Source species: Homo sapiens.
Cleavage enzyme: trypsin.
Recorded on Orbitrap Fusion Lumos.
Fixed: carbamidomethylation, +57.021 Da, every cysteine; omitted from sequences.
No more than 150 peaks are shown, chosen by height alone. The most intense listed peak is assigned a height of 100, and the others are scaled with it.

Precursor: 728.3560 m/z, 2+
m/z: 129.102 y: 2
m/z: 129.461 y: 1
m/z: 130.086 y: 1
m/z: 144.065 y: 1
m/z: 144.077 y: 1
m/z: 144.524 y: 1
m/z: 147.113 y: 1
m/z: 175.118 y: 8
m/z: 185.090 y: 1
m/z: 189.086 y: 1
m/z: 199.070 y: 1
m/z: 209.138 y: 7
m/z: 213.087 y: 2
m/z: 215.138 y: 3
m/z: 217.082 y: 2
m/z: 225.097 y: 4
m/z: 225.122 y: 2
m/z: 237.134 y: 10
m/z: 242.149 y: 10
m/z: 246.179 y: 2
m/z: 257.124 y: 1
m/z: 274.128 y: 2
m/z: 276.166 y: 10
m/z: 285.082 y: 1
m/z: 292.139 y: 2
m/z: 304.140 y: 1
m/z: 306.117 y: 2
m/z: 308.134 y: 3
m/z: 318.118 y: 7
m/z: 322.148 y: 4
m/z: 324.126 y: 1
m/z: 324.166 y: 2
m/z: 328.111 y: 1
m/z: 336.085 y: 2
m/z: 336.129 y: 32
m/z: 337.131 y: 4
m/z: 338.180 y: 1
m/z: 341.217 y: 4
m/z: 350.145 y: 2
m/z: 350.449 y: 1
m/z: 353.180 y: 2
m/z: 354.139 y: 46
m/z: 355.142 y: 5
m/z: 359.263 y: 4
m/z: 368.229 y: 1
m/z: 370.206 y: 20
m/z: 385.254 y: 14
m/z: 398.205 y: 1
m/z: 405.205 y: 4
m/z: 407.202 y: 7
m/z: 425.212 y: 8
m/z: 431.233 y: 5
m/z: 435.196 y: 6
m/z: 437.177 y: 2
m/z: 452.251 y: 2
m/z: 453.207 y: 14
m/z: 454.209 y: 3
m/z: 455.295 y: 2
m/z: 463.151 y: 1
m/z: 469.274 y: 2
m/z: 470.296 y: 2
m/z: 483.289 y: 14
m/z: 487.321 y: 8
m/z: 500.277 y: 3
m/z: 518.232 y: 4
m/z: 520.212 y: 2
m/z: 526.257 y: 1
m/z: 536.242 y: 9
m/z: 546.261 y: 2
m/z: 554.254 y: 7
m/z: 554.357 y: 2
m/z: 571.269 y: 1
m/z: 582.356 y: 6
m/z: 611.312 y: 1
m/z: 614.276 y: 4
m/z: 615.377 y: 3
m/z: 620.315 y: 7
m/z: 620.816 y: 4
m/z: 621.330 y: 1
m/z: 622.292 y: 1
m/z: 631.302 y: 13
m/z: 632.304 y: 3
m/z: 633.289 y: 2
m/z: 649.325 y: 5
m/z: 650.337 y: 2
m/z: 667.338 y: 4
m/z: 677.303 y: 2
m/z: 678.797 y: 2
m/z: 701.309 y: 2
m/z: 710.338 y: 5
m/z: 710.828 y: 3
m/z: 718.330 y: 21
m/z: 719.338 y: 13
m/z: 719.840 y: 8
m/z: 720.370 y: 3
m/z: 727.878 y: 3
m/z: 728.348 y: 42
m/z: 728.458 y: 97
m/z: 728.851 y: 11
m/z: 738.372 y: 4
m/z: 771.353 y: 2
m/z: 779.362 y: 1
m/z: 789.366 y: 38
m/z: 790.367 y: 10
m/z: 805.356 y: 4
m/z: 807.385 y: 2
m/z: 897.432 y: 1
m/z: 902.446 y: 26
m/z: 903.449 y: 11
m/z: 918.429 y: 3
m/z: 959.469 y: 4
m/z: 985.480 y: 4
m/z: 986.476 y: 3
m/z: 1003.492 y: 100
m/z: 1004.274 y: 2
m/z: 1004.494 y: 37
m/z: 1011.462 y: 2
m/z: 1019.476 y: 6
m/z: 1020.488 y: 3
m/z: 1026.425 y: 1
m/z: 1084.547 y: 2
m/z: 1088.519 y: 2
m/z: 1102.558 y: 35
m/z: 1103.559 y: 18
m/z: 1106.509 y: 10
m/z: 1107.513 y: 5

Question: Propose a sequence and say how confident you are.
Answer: ESHVTLASPEETR (0.99)

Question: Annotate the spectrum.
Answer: y1 = 175.118, int(SP) = 185.090, a2 = 189.086, b2-H2O = 199.070, int(HV-CO) = 209.138, int(TL) = 215.138, b2 = 217.082, int(SH) = 225.097, int(HV) = 237.134, y2 = 276.166, int(SHV) = 324.166, b3-H2O = 336.129, b3-H2O+i = 337.131, int(HVT) = 338.180, b3 = 354.139, b3+i = 355.142, y3 = 405.205, a4 = 425.212, b4-H2O = 435.196, b4 = 453.207, b4+i = 454.209, b10^2 = 526.257, b5-H2O = 536.242, b5 = 554.254, y11-H2O^2 = 611.312, y5-NH3 = 614.276, y11^2 = 620.315, y11^2+i = 620.816, y5 = 631.302, y5+i = 632.304, b6-H2O = 649.325, b6 = 667.338, y6-NH3 = 701.309, y6 = 718.330, y6+i = 719.338, b7-H2O = 720.370, p^2 = 728.348, p^2+i = 728.851, b7 = 738.372, y7-H2O = 771.353, y7 = 789.366, y7+i = 790.367, b8-H2O = 807.385, y8 = 902.446, y8+i = 903.449, y9-H2O = 985.480, y9-H2O+i = 986.476, y9 = 1003.492, y9+i = 1004.494, y10-H2O = 1084.547, y10 = 1102.558, y10+i = 1103.559

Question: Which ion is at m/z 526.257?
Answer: m/z 526.257 is assigned as b10^2, that is, the first 10 residues (ESHVTLASPE), charge 2+.

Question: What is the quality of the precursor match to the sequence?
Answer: Error -1.8 ppm vs. calculated m/z 728.3573.

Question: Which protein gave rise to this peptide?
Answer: Vasorin (VASN, Q6EMK4), residues 315 to 327.